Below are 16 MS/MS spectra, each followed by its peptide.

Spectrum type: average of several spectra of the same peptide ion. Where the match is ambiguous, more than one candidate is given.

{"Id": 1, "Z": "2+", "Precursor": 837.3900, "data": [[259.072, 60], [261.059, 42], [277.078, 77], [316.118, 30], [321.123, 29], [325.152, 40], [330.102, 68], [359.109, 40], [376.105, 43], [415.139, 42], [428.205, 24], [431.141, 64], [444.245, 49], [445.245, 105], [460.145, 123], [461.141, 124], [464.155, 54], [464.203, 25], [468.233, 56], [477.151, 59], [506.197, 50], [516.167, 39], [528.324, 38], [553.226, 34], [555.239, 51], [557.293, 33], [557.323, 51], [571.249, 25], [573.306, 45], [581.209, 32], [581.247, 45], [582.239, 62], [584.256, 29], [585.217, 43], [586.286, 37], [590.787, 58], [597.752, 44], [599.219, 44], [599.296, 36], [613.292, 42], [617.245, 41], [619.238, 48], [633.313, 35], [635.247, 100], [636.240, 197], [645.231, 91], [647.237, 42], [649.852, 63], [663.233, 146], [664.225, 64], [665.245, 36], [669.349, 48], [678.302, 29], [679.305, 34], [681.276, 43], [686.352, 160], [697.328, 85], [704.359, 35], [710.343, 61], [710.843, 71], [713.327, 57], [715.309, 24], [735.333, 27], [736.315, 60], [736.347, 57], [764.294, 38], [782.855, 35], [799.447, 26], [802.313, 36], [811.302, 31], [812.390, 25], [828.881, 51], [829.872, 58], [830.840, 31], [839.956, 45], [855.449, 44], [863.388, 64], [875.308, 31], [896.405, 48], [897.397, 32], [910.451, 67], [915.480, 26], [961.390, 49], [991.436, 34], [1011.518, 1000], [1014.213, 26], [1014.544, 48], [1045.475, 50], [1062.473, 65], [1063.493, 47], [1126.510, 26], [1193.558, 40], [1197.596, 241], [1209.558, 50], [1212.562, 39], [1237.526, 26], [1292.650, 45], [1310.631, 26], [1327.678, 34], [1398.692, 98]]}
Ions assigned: 444.245 y4 | 557.323 y5 +I | 686.352 y6 +E | 799.447 y7 +I | 1011.518 y9 +PD | 1197.596 y10 +W | 599.296 y10^2 | 277.078 b2 +EM(ox) | 477.151 b4 +AE | 663.233 b5 +W | 875.308 b7 +PD | 669.349 y6-NH3 | 590.787 y10-NH3^2 | 259.072 b2-H2O | 330.102 b3-H2O | 645.231 b5-H2O | 811.302 b7-CH4SO | 635.247 a5 | 828.881 precursor-NH3^2 | 697.328 PDIEIE internal | 664.225 b5+i
Match: EM(ox)AEWPDIEIEAPK
Confidence in the match: 0.99
Chemical formula: C74H112N16O26S | Share of listed intensity explained: 40% | Residues whose order the peaks leave open: E1-M2, A3-E4, P6-D7, E11-K14

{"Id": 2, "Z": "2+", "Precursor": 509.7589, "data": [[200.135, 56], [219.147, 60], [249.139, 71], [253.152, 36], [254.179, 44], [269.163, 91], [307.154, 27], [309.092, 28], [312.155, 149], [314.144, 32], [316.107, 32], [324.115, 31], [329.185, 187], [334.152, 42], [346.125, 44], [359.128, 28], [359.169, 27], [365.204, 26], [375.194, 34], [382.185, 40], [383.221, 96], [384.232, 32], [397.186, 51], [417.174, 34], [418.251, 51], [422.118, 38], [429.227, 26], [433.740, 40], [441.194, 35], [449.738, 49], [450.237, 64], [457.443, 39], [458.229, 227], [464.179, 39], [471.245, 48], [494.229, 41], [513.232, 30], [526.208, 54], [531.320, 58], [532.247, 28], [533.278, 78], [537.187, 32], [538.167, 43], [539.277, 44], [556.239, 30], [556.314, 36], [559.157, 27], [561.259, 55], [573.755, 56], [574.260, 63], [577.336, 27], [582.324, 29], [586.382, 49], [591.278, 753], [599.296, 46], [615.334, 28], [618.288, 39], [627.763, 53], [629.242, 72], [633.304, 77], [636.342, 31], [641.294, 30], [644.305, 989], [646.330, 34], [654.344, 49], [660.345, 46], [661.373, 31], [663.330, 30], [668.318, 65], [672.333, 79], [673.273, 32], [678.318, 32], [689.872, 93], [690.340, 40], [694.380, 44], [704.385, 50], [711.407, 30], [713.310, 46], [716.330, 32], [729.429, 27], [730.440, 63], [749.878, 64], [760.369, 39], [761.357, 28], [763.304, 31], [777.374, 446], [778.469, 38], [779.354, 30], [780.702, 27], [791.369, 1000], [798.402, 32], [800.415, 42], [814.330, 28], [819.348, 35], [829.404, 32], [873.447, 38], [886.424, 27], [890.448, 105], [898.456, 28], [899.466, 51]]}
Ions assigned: 329.185 y3 +PGR | 458.229 y4 +E | 644.305 y5 +W | 791.369 y6 +F | 890.448 y7 +V | 375.194 b4 | 561.259 b5 +W | 690.340 b6 +E | 312.155 y3-NH3 | 441.194 y4-NH3 | 314.144 y5-NH3^2 | 873.447 y7-NH3 | 672.333 b6-H2O | 200.135 a3 | 533.278 a5
Match: GAVFWEPGR
Confidence in the match: 0.99
Chemical formula: C48H67N13O12 | Share of listed intensity explained: 40% | Residues whose order the peaks leave open: G1-A2, P7-R9

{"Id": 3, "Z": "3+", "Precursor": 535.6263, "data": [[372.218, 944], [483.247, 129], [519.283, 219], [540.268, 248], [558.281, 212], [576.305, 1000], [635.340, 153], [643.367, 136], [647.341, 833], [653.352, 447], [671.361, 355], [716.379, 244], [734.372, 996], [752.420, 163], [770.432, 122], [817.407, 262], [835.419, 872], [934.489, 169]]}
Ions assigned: 372.218 y4 | 519.283 y5 +F | 576.305 y6 +G | 647.341 y7 +A | 734.372 y8 +S | 835.419 y9 +T | 934.489 y10 +V | 558.281 b6 | 671.361 b7 +L | 770.432 b8 +V | 817.407 y9-H2O | 483.247 b5-H2O | 540.268 b6-H2O | 653.352 b7-H2O | 752.420 b8-H2O | 643.367 a7
Match: GTQTLGLVTSAGFPAGK
Confidence in the match: 0.99
Chemical formula: C71H117N19O23 | Share of listed intensity explained: 95% | Residues whose order the peaks leave open: G1-G6, P14-K17

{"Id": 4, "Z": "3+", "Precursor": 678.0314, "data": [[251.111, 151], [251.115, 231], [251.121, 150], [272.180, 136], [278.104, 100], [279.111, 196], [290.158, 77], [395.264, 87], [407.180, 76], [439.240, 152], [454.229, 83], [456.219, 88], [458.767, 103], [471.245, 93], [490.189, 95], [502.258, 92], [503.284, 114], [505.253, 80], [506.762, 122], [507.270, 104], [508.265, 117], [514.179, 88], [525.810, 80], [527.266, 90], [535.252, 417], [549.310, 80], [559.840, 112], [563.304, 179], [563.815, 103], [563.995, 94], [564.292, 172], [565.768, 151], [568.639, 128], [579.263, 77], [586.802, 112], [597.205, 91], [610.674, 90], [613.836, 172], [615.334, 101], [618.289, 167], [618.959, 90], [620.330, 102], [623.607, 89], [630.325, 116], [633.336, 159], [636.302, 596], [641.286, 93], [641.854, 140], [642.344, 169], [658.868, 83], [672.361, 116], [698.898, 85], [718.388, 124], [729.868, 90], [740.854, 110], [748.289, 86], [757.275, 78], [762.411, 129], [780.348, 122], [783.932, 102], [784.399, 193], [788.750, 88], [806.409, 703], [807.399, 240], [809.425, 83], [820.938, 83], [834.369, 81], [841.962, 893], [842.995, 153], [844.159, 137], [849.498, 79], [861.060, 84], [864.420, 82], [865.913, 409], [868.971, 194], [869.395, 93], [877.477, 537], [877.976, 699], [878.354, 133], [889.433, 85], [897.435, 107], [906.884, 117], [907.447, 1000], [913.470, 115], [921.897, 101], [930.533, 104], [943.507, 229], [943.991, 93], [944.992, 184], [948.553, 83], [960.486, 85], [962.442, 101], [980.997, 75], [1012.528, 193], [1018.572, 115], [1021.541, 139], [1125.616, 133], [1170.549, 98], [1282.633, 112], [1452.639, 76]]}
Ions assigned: 535.252 y4 | 636.302 y5 +T | 806.409 y7 +GL | 907.447 y8 +T | 454.229 y8^2 | 841.962 y15^2 | 877.477 y16^2 +A | 279.111 b2 +FM | 913.470 b8 | 1012.528 b9 +V | 506.762 b9^2 | 1125.616 b10 +L | 563.304 b10^2 | 613.836 b11^2 +T | 642.344 b12^2 +G | 698.898 b13^2 +L | 618.289 y5-H2O | 889.433 y8-H2O | 502.258 y9-NH3^2 | 868.971 y16-NH3^2 | 633.336 b12-H2O^2 | 783.932 b15-H2O^2 | 784.399 b15-NH3^2 | 251.121 a2 | 672.361 precursor-NH3^3 | 439.240 APNR internal | 507.270 b9^2+i | 563.815 b10^2+i | 807.399 y7+i | 877.976 y16^2+i
Match: FMAPNRPVVLTGLTSSWR
Confidence in the match: 0.99
Chemical formula: C92H146N26O24S | Share of listed intensity explained: 51% | Residues whose order the peaks leave open: F1-M2, P4-V8, S15-R18

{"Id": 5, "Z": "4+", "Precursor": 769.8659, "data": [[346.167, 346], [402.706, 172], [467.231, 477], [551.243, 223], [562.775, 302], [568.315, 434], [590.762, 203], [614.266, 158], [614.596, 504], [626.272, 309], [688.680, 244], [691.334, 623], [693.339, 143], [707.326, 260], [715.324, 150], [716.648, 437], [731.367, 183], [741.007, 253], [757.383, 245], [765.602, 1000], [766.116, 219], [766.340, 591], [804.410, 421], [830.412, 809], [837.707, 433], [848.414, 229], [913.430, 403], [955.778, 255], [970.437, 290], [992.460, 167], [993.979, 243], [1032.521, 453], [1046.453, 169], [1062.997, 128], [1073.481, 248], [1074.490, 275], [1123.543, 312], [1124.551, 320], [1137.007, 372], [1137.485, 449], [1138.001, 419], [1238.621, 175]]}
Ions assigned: 568.315 y6 | 830.412 y8 +FD | 1123.543 y11 +GHV | 913.430 y17^2 | 992.460 y19^2 +SA | 715.324 y20^3 +C(cam) | 1137.007 y21^2 +E | 691.334 b6 | 346.167 b6^2 | 804.410 b7 +I | 402.706 b7^2 | 467.231 b8^2 +E | 590.762 b10^2 +C(cam)S | 626.272 b11^2 +A | 614.266 b16^3 | 1074.490 b19^2 +LGH | 716.648 b19^3 | 765.602 precursor-NH3^4 | 1124.551 y11+i
Match: GRPGWHIEC(cam)SAMSAHYLGHVFDIHGGGK
Confidence in the match: 0.90
Chemical formula: C136H198N42O37S2 | Share of listed intensity explained: 53% | Residues whose order the peaks leave open: G1-H6, M12-Y16, G18-H19, F21-D22, I23-K28

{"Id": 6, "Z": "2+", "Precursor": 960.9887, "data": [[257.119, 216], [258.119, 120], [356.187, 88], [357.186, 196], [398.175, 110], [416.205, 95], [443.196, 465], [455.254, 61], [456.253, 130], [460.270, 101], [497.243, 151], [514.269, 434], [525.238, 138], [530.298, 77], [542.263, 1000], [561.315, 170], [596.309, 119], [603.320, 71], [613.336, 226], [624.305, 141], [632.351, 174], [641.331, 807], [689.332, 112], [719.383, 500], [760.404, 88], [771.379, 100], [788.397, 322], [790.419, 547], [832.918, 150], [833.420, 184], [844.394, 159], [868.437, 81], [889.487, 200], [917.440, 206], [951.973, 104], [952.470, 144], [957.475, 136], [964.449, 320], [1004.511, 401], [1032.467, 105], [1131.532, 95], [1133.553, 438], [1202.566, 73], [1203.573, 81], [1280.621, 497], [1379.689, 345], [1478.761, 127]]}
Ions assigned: 460.270 y4 | 561.315 y5 +T | 632.351 y6 +A | 719.383 y7 +S | 790.419 y8 +A | 889.487 y9 +V | 1004.511 y10 +D | 1133.553 y11 +E | 1280.621 y12 +F | 1379.689 y13 +V | 1478.761 y14 +V | 832.918 y15^2 +W | 868.437 y16^2 +A | 257.119 b3 +GQA | 443.196 b4 +W | 542.263 b5 +V | 641.331 b6 +V | 788.397 b7 +F | 917.440 b8 +E | 1032.467 b9 +D | 1131.532 b10 +V | 1202.566 b11 +A | 525.238 b5-NH3 | 624.305 b6-NH3 | 514.269 a5 | 613.336 a6 | 760.404 a7 | 951.973 precursor-H2O^2 | 952.470 precursor-NH3^2 | 258.119 AW internal | 357.186 AWV internal | 456.253 AWVV internal | 833.420 y15^2+i | 1203.573 b11+i
Match: GQAWVVFEDVASATEALK
Confidence in the match: 0.99
Chemical formula: C87H133N21O28 | Share of listed intensity explained: 85% | Residues whose order the peaks leave open: G1-Q2, E15-K18

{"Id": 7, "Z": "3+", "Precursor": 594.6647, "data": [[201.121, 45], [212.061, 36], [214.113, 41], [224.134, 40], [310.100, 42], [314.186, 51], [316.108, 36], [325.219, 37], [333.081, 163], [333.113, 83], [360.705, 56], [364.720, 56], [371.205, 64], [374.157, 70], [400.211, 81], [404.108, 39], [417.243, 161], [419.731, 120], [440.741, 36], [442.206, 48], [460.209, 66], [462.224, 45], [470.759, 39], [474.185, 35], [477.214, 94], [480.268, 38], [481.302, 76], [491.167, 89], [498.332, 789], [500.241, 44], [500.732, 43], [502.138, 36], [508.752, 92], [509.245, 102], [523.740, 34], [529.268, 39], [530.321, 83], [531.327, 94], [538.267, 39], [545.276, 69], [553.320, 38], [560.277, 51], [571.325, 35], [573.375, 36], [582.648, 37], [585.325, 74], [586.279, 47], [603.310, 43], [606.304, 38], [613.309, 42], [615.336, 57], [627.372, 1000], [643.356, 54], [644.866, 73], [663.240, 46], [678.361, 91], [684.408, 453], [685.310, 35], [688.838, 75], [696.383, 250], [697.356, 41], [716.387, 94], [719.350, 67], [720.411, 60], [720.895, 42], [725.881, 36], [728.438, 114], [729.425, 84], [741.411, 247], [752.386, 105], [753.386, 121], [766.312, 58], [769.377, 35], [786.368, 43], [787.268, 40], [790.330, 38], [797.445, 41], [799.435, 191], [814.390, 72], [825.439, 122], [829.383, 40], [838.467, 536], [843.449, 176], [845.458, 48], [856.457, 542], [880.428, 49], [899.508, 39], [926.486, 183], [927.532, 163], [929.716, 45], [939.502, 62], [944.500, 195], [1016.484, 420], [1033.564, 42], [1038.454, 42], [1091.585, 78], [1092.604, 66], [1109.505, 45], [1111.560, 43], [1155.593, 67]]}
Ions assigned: 417.243 y3 +LER | 530.321 y4 +I | 627.372 y5 +P | 314.186 y5^2 | 741.411 y6 +N | 371.205 y6^2 | 838.467 y7 +P | 419.731 y7^2 | 939.502 y8 +T | 720.895 y12^2 | 696.383 b6 | 843.449 b7 +F | 944.500 b8 +T | 1155.593 b10 +PN | 400.211 y3-NH3 | 678.361 b6-H2O | 825.439 b7-H2O | 926.486 b8-H2O | 201.121 a2 | 460.209 FTPN internal
Match: EVLKPEFTPNPILER
Confidence in the match: 0.99
Chemical formula: C82H132N20O24 | Share of listed intensity explained: 35% | Residues whose order the peaks leave open: E1-L3, K4-E6, L13-R15

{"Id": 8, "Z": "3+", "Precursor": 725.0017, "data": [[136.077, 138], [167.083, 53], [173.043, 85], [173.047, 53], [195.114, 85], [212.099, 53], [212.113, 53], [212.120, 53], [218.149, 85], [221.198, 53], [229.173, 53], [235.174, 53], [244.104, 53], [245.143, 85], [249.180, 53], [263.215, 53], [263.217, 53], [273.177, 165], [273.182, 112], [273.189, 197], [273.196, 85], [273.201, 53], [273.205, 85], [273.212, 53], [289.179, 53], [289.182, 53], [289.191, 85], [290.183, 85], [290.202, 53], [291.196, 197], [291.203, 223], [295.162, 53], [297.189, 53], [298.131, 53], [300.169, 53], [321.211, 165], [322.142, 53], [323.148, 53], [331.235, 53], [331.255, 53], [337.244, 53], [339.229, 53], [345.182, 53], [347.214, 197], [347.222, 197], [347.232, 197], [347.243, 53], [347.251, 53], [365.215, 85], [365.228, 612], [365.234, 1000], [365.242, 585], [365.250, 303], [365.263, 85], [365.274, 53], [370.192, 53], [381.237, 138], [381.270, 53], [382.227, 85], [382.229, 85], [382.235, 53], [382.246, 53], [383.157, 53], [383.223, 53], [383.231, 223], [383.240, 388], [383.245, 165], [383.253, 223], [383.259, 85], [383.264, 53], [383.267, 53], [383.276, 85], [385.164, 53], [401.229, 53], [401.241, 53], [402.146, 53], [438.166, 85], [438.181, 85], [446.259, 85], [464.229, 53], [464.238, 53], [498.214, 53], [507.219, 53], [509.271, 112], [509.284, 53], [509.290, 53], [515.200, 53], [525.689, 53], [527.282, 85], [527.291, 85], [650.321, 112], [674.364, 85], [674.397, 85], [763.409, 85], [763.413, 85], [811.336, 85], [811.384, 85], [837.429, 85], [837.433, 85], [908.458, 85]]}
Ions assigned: 218.149 y2 +AK | 331.235 y3 +I | 446.259 y4 +D | 674.364 y6 +ID | 837.433 y7 +Y | 908.458 y8 +A | 811.336 b8 | 136.077 Y immonium
Match: FPGGGTM(ox)FPNGADAYIDDIAK
Confidence in the match: 0.90
Chemical formula: C97H141N23O32S | Share of listed intensity explained: 7% | Residues whose order the peaks leave open: F1-F8, P9-D13, I16-D17, A20-K21

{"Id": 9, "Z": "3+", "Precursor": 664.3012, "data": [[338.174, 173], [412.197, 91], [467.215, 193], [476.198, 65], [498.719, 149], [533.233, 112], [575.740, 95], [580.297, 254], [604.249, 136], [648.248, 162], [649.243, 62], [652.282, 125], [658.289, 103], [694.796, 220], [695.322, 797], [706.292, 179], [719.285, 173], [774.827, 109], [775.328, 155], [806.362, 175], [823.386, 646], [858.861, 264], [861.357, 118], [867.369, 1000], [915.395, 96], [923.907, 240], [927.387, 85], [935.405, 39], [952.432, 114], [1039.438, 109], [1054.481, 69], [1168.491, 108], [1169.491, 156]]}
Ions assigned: 338.174 y2 +YR | 467.215 y3 +E | 580.297 y4 +I | 695.322 y5 +D | 952.432 y7 +EQ | 774.827 y12^2 | 867.369 y14^2 +GQ | 923.907 y15^2 +L | 823.386 b8 | 412.197 b8^2 | 1039.438 b10 +DT | 1168.491 b11 +E | 706.292 b13^2 +QD | 935.405 y7-NH3 | 858.861 y14-NH3^2 | 915.395 y15-NH3^2 | 806.362 b8-NH3 | 575.740 b11-H2O^2 | 658.289 precursor-H2O^3 | 775.328 y12^2+i | 1169.491 b11+i
Match: GSLGQGHWDTEQDIEYR
Confidence in the match: 0.99
Chemical formula: C85H123N25O31 | Share of listed intensity explained: 78% | Residues whose order the peaks leave open: G1-S2, G4-Q5, G6-W8, D9-T10, Y16-R17

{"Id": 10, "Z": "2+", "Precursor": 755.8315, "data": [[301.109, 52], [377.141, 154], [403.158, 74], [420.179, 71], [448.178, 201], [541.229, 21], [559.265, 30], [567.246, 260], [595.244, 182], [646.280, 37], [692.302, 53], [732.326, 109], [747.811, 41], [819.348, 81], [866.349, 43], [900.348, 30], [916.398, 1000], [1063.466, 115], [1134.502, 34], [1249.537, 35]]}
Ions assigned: 732.326 y7 | 819.348 y8 +S | 916.398 y9 +P | 1063.466 y10 +F | 1134.502 y11 +A | 1249.537 y12 +N(deam) | 377.141 b3 +FNN(deam) | 448.178 b4 +A | 595.244 b5 +F | 692.302 b6 +P | 866.349 b8 +SS | 541.229 y5-NH3 | 420.179 a4 | 567.246 a5 | 301.109 NN(deam)A internal
Match: FNN(deam)AFPSSSPDGNR
Confidence in the match: 0.85
Next best: FN(deam)NAFPSSSPDGNR, probability 0.10
Chemical formula: C64H91N19O24 | Share of listed intensity explained: 92% | Residues whose order the peaks leave open: F1-N2, S9-R14

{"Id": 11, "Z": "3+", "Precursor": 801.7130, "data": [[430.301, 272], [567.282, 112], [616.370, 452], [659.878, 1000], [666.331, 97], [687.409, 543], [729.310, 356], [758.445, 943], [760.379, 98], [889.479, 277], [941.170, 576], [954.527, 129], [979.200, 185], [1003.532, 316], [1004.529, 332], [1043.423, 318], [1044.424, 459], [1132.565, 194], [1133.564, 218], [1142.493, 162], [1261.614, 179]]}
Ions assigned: 430.301 y4 | 616.370 y5 +W | 687.409 y6 +A | 758.445 y7 +A | 889.479 y8 +M | 1003.532 y9 +N | 1132.565 y10 +E | 1261.614 y11 +E | 729.310 b9 | 1043.423 b13 | 1142.493 b14 +V | 1004.529 y9+i | 1133.564 y10+i
Match: GAQGSDAAAAGGEVEENMAAWLVAK
Confidence in the match: 0.90
Chemical formula: C101H159N29O37S | Share of listed intensity explained: 63% | Residues whose order the peaks leave open: G1-A9, A10-E13, L22-K25

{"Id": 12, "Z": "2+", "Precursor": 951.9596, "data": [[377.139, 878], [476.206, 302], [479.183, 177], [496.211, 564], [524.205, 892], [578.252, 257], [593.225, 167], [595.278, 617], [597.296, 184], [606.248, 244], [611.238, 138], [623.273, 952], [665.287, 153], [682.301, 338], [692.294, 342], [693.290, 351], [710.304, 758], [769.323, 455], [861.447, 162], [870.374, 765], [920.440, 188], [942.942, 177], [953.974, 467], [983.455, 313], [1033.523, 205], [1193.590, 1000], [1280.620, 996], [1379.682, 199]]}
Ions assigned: 682.301 y6 | 769.323 y7 +S | 870.374 y8 +T | 983.455 y9 +L | 1193.590 y11 +PL | 597.296 y11^2 | 1280.620 y12 +S | 1379.682 y13 +V | 377.139 b3 +FND | 524.205 b4 +F | 623.273 b5 +V | 710.304 b6 +S | 920.440 b8 +PL | 1033.523 b9 +L | 606.248 b5-NH3 | 692.294 b6-H2O | 496.211 a4 | 595.278 a5 | 942.942 precursor-H2O^2 | 476.206 NDFV internal
Match: FNDFVSPLLTSSDFDAK
Confidence in the match: 0.99
Chemical formula: C87H127N19O29 | Share of listed intensity explained: 85% | Residues whose order the peaks leave open: F1-D3, P7-L8, S12-K17

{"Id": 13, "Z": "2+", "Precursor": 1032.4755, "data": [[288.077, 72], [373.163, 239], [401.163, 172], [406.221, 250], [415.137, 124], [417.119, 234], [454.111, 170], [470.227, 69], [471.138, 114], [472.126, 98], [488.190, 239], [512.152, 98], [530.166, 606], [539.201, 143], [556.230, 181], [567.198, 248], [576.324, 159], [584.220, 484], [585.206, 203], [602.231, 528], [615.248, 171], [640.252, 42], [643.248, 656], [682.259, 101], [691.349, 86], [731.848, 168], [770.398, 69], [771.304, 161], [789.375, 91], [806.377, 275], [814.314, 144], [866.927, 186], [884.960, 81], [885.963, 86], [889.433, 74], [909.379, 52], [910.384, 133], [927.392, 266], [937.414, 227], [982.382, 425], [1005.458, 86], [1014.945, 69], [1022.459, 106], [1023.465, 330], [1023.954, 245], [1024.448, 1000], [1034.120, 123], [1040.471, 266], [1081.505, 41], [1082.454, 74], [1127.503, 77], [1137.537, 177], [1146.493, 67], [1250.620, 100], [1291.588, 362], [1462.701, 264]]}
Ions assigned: 406.221 y4 | 576.324 y6 +GL | 691.349 y7 +D | 806.377 y8 +D | 937.414 y9 +M | 1024.448 y10 +S | 1137.537 y11 +L | 1250.620 y12 +L | 1462.701 y14 +PD | 731.848 y14^2 | 288.077 b3 +GDD | 401.163 b4 +I | 488.190 b5 +S | 602.231 b6 +N | 814.314 b8 +PD | 927.392 b9 +L | 1040.471 b10 +L | 1127.503 b11 +S | 584.220 b6-H2O | 585.206 b6-NH3 | 682.259 b7-NH3 | 909.379 b9-H2O | 1022.459 b10-H2O | 373.163 a4 | 1023.465 precursor-H2O^2 | 1023.954 precursor-NH3^2
Match: GDDISNPDLLSMDDGLATSK
Confidence in the match: 0.99
Chemical formula: C84H138N22O36S | Share of listed intensity explained: 55% | Residues whose order the peaks leave open: G1-D3, P7-D8, G15-L16, A17-K20

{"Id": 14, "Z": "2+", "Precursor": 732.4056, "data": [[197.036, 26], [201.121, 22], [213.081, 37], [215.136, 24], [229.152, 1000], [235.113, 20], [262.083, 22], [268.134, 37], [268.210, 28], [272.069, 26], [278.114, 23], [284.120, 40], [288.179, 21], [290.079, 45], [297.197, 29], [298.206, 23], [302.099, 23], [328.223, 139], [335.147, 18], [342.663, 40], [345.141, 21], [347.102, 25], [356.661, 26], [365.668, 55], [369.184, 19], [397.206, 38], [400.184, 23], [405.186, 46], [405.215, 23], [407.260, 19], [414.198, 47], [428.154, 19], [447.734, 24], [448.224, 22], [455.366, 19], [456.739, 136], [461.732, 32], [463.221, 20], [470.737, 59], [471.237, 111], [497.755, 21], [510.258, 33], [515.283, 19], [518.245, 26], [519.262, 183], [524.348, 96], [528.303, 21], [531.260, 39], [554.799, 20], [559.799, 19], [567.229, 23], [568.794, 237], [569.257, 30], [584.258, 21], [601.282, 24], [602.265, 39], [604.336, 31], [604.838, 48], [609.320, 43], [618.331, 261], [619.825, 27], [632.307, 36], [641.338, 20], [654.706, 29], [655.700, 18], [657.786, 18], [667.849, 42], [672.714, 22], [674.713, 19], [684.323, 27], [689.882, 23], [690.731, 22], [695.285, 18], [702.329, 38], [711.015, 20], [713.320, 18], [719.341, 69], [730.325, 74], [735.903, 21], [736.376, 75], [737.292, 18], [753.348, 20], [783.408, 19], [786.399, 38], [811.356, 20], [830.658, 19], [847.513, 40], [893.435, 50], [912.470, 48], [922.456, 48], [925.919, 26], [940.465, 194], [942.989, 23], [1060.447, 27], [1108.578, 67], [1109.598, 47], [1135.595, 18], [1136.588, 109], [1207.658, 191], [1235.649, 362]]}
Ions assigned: 229.152 y2 +PL | 328.223 y3 +V | 524.348 y5 +PV | 290.079 b2 +EC(cam) | 347.102 b3 +G | 602.265 b5 +VR | 730.325 b6 +Q | 365.668 b6^2 | 414.198 b7^2 +P | 940.465 b8 +L | 470.737 b8^2 | 519.262 b9^2 +P | 1136.588 b10 +V | 568.794 b10^2 | 1235.649 b11 +V | 618.331 b11^2 | 272.069 b2-H2O | 428.154 b4-H2O | 584.258 b5-H2O | 356.661 b6-H2O^2 | 405.186 b7-H2O^2 | 922.456 b8-H2O | 461.732 b8-H2O^2 | 510.258 b9-H2O^2 | 559.799 b10-H2O^2 | 609.320 b11-H2O^2 | 262.083 a2 | 702.329 a6 | 912.470 a8 | 1108.578 a10 | 1207.658 a11 | 407.260 PLPV internal | 1109.598 a10+i
Match: EC(cam)GVRQPLPVVPL
Confidence in the match: 0.99
Chemical formula: C65H110N18O18S | Share of listed intensity explained: 65% | Residues whose order the peaks leave open: E1-C2, V4-R5, P12-L13

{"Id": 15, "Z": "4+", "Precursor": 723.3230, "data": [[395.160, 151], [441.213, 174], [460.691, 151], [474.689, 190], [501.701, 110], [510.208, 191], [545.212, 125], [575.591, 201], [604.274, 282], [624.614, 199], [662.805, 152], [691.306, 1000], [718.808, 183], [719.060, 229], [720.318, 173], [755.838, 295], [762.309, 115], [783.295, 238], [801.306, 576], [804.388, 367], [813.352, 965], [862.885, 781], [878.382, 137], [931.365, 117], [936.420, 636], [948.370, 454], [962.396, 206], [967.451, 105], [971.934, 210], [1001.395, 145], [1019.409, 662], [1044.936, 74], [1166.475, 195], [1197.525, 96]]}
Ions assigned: 441.213 y3 +HER | 604.274 y4 +Y | 691.306 y5 +S | 804.388 y6 +L | 967.451 y7 +Y | 662.805 y10^2 +KDN | 720.318 y11^2 +D | 755.838 y12^2 +A | 813.352 y13^2 +D | 862.885 y14^2 +V | 575.591 y14^3 | 936.420 y15^2 +F | 624.614 y15^3 | 971.934 y16^2 +A | 878.382 y22^3 | 395.160 b3 +EQH | 801.306 b7 | 948.370 b8 +F | 474.689 b8^2 | 1019.409 b9 +A | 510.208 b9^2 | 1166.475 b10 +F | 962.396 b17^2 | 783.295 b7-H2O | 1001.395 b9-H2O | 718.808 precursor-H2O^4 | 719.060 precursor-NH3^4
Match: EQHGSFDFAFVDADKDNYLSYHER
Confidence in the match: 0.99
Chemical formula: C129H176N34O43 | Share of listed intensity explained: 92% | Residues whose order the peaks leave open: E1-Q2, G4-D7, K15-N17, H22-R24

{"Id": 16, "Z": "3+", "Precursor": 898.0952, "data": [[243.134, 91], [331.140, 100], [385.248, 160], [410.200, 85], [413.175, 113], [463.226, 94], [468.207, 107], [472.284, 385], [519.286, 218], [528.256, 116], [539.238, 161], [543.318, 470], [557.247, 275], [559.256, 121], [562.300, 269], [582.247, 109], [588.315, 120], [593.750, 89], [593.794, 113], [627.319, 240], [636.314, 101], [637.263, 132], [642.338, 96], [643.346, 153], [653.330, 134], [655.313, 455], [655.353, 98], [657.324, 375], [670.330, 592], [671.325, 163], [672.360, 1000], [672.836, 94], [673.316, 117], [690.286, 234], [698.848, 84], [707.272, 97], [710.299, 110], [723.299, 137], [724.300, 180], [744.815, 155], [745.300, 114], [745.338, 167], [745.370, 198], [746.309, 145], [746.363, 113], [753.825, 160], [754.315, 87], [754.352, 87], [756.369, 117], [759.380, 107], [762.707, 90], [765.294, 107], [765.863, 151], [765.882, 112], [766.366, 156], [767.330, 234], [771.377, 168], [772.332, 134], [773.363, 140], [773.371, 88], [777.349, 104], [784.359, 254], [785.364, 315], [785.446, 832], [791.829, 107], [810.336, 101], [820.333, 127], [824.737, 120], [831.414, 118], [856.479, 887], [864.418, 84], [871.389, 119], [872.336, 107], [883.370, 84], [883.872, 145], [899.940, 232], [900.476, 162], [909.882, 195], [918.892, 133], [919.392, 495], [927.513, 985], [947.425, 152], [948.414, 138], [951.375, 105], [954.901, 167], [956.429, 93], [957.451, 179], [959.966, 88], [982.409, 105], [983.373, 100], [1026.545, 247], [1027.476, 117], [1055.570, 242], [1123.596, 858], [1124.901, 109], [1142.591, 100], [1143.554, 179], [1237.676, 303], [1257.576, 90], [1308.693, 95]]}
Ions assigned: 385.248 y3 +PIR | 472.284 y4 +S | 543.318 y5 +A | 672.360 y6 +E | 785.446 y7 +I | 856.479 y8 +A | 927.513 y9 +A | 1055.570 y10 +Q | 593.794 y11^2 +M | 655.313 b6 | 784.359 b7 +E | 947.425 b8 +Y | 519.286 y10-H2O^2 | 756.369 y14-H2O^2 | 864.418 y16-H2O^2 | 766.366 b7-H2O | 627.319 a6 | 331.140 MQA internal | 539.238 FVEY internal | 948.414 b8+i
Match: FGFGFVEYESQQSMQAAIEASPIR
Confidence in the match: 0.99
Chemical formula: C121H178N30O38S | Share of listed intensity explained: 36% | Residues whose order the peaks leave open: F1-V6, E9-S13, P22-R24

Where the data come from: Sample species: Zea mays. Precursor fragmentation: CID.